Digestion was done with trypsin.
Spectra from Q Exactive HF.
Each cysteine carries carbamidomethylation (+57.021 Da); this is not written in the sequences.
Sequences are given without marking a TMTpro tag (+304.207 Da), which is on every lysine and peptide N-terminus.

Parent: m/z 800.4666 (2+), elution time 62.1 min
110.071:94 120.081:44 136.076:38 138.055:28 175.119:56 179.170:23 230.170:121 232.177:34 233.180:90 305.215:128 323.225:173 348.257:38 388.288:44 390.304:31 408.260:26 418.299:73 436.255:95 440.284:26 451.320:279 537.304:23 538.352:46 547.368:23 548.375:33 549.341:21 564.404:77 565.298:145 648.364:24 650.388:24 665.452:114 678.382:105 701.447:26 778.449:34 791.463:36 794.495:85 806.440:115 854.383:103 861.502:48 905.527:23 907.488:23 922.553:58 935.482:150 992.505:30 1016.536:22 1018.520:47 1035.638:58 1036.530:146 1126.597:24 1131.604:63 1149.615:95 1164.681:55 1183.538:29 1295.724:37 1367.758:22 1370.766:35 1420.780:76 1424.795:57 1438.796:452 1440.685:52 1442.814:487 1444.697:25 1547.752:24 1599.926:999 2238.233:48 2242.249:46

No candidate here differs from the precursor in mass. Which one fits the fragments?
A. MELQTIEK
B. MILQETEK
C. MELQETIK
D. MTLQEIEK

The answer is MELQETIK, option C. Number of matched b and y ions: 11 for A, 5 for B, 14 for C and 8 for D.

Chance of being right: 99%
Peak assignments: {"451.320": "y1 +K", "564.404": "y2 +I", "665.452": "y3 +T", "794.495": "y4 +E", "922.553": "y5 +Q", "1035.638": "y6 +L", "1164.681": "y7 +E", "436.255": "b1 +M", "565.298": "b2 +E", "678.382": "b3 +L", "806.440": "b4 +Q", "935.482": "b5 +E", "1036.530": "b6 +T", "1149.615": "b7 +I", "905.527": "y5-NH3", "1018.520": "b6-H2O", "1131.604": "b7-H2O", "408.260": "a1", "537.304": "a2", "650.388": "a3", "778.449": "a4", "907.488": "a5", "791.463": "prec-H2O++", "1599.926": "prec", "305.215": "tag ion"}